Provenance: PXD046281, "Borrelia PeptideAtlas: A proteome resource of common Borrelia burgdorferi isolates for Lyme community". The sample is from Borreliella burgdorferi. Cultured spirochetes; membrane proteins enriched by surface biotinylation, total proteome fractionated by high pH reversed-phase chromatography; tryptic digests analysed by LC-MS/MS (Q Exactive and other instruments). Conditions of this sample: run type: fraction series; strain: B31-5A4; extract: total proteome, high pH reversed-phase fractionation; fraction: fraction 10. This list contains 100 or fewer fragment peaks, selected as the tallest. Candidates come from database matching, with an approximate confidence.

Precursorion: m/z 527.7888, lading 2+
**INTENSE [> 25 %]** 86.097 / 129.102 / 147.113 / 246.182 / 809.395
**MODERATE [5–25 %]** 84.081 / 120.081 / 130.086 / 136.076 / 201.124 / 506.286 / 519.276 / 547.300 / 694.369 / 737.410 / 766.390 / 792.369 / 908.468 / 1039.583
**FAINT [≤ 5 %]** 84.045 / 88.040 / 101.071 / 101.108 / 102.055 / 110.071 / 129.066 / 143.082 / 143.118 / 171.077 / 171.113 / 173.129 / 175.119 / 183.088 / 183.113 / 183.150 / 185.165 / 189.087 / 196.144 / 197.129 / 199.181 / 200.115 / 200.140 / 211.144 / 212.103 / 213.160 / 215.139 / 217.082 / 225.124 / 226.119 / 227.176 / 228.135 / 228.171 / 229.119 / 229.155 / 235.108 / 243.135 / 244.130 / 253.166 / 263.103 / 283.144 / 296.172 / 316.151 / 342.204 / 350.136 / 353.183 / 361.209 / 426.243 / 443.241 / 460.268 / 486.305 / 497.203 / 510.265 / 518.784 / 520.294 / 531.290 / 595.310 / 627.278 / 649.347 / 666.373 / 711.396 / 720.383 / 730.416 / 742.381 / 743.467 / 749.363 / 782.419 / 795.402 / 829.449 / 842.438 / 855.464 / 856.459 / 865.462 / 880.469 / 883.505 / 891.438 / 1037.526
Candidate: none found